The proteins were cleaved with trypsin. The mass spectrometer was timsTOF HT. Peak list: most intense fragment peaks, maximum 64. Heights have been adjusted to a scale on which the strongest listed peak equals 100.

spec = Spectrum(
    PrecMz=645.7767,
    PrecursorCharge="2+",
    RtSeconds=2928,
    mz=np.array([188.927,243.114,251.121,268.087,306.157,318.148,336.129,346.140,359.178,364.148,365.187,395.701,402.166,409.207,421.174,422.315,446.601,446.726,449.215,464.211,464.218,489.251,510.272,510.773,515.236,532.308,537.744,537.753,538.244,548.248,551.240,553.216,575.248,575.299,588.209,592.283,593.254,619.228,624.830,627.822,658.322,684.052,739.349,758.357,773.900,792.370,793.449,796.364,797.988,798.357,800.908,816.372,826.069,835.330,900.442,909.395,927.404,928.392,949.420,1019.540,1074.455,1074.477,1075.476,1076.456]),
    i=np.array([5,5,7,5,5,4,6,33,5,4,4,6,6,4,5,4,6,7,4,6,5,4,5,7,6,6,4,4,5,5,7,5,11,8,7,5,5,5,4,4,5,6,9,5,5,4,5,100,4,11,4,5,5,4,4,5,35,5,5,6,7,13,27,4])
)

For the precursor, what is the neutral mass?
Using (m/z − 1.00728) × 2, the mass is 1289.539 Da.

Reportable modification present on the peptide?
No, none.

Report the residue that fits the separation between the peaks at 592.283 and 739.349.
Gap 147.066: phenylalanine (F), residue mass 147.068.

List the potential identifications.
  DTFMGFQDVCK [99%]

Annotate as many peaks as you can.
- b3-H2O, 346.140
- b3, 364.148
- y8^2+, 464.211
- y4, 464.218
- y9^2+, 537.744
- y9^2+ isotope, 538.244
- y5-NH3, 575.248
- y5, 592.283
- y6, 739.349
- y7, 796.364
- y8-H2O, 909.395
- y8, 927.404
- y9, 1074.477

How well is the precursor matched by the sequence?
The theoretical m/z is 645.7783, which gives an error of -2.5 ppm.